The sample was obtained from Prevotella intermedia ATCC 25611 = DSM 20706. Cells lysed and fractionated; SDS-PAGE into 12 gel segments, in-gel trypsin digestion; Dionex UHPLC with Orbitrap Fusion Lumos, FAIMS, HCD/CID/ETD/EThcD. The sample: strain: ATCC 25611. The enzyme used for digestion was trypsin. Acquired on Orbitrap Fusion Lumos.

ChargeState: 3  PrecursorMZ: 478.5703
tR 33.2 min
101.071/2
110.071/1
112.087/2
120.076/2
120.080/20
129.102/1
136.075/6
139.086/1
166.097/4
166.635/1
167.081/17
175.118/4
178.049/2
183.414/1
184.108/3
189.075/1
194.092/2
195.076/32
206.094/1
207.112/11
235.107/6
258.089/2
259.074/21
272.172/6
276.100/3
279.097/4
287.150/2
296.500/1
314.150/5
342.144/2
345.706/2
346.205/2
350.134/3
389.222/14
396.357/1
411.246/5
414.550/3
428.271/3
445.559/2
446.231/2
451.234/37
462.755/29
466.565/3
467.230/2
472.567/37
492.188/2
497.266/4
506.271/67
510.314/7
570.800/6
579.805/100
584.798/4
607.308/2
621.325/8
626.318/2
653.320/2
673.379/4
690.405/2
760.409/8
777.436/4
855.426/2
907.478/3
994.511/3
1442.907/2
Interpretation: QM(+15.99)FSFSYVRPR (0.99)
PTMs: oxidation on M2; Error: -2.1 ppm; Intensity explained: 72%; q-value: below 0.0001; Measured neutral mass: 1432.689 Da; Order taken from the database: Y7-V8
Peak assignments:
a1: 101.071
Imm-R-NH3: 112.087
Imm-F: 120.080
Imm-Y: 136.075
y1: 175.118
int(FS-CO): 207.112
int(FS): 235.107
b2-H2O: 258.089
b2-NH3: 259.074
y2: 272.172
b2: 276.100
y5²⁺: 345.706
y6²⁺: 389.222
y3-NH3: 411.246
y3: 428.271
y7²⁺: 462.755
precursor-H2O³⁺: 472.567
b4-H2O: 492.188
y8-H2O²⁺: 497.266
y8²⁺: 506.271
y4-NH3: 510.314
y9-H2O²⁺: 570.800
y9²⁺: 579.805
y10-CH4SO²⁺: 621.325
y10²⁺: 653.320
y5-NH3: 673.379
y5: 690.405
y6-NH3: 760.409
y6: 777.436
y7-NH3: 907.478
y8-NH3: 994.511